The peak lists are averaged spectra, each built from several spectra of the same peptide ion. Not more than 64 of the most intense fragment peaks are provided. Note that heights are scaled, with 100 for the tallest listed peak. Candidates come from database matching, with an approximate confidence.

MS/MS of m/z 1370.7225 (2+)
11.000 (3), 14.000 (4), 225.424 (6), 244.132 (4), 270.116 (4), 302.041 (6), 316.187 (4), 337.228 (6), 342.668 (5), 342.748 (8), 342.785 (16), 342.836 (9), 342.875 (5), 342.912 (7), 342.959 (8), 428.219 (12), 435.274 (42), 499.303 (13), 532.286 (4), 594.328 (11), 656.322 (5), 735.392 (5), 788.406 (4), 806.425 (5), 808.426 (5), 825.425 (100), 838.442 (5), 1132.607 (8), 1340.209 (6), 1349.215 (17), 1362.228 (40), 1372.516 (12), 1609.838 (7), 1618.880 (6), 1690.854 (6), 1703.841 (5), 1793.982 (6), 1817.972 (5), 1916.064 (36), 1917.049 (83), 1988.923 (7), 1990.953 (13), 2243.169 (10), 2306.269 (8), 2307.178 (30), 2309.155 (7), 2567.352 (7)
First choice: ALTGRGPGDVGAATLAAELAAAAGGADFIR (confidence 60%); anything else (confidence 40%)
Ion assignments:
y3	435.274
y7	735.392
y8	806.425
y12	1132.607
y21	1916.064
b5	499.303
b9	825.425
y4-18	532.286
y8-18	788.406
b22-18	1917.049
prec-17(2+)	1362.228
int(AAT)	244.132

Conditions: In terms of species, the sample is from Escherichia coli. Fragment ions were generated by HCD.